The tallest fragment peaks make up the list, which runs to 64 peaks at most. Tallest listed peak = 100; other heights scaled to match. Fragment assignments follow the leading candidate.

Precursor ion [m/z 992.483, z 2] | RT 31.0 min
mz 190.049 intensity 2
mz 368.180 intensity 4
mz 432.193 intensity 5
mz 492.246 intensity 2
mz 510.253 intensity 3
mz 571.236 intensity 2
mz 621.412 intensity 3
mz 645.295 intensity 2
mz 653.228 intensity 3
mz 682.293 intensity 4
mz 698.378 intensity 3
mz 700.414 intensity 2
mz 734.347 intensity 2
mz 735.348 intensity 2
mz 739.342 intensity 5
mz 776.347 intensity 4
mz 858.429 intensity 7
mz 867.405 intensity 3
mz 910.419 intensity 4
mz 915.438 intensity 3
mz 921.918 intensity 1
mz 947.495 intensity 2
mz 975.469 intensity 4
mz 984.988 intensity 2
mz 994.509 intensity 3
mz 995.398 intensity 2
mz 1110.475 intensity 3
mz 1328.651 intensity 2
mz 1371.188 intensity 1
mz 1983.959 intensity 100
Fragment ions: 621.412: y5, 858.429: y16++, 368.180: b3 +HMV, 510.253: b5 +AA, 734.347: b7 +SH, 682.293: b13++, 915.438: y17-NH3++, 492.246: b5-H2O, 910.419: b17-H2O++
Possible identities:
1. HMVAASHENGEAELFLTK [90%]
PTMs: none
Explained intensity: 18%
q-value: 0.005
Source protein: FkbM methyltransferase family protein (CCNA_01165, A0A0H3C7G3)
Position in protein: 69-86
Taxon: Caulobacter vibrioides
Order not shown by the fragments: H1-M2, S6-H7, E8-E13, L14-K18

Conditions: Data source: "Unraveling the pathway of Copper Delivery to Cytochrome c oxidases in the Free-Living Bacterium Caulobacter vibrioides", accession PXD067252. Material from Caulobacter vibrioides NA1000 was analysed. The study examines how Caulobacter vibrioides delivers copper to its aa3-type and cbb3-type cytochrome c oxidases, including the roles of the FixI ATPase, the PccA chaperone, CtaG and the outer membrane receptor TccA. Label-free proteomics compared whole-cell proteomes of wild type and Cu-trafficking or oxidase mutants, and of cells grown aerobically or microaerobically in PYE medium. Sample conditions: strain: NA1000; material: whole cells. The digesting enzyme was trypsin. Spectra were acquired on timsTOF Pro.